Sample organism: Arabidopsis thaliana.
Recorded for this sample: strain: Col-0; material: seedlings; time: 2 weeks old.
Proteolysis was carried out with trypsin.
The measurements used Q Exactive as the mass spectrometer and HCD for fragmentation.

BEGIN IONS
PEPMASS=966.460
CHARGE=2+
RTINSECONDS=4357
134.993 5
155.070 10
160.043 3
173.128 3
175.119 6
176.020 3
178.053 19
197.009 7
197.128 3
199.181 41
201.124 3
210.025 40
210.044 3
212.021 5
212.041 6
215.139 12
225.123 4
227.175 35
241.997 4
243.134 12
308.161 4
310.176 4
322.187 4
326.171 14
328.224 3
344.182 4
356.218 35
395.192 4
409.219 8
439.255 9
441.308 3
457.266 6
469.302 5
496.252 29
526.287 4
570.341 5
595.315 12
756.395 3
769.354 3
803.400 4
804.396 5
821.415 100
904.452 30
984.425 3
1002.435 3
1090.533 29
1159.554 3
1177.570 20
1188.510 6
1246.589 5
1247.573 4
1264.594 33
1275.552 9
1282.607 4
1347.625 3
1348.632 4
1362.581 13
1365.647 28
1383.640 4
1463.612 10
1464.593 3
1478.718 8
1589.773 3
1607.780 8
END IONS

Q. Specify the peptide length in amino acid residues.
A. Peptide length = 16 residues.

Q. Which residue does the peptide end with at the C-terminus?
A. R (arginine).

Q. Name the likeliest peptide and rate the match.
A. LIELTSSWT(ph)PEVSSFR (prob. 0.99)

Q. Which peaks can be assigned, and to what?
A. y1 = 175.119; internal LT-H2O = 197.128; a2 = 199.181; internal LT = 215.139; internal IE-H2O = 225.123; b2 = 227.175; internal IE = 243.134; internal PEV-H2O = 308.161; y2 = 322.187; internal PEV = 326.171; a3 = 328.224; internal ELT = 344.182; b3 = 356.218; y3 = 409.219; a4 = 441.308; internal IELT = 457.266; b4 = 469.302; y4 = 496.252; y5 = 595.315; y7-H2O = 803.400; y7-NH3 = 804.396; y7 = 821.415; y8-H3PO4 = 904.452; y8-H2O = 984.425; y8 = 1002.435; y9-H3PO4 = 1090.533; y10-H3PO4 = 1177.570; y9 = 1188.510; y11-H3PO4 = 1264.594; y10 = 1275.552; y11 = 1362.581; y12-H3PO4 = 1365.647; y12 = 1463.612; y13-H3PO4 = 1478.718; y14-H3PO4 = 1607.780

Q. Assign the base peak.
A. The peak at m/z 821.415 comes from y7, that is, the last 7 residues (PEVSSFR), charge 1+.

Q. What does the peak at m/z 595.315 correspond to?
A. The ion y5 gives the peak at m/z 595.315; it corresponds to the last 5 residues (VSSFR), charge 1+.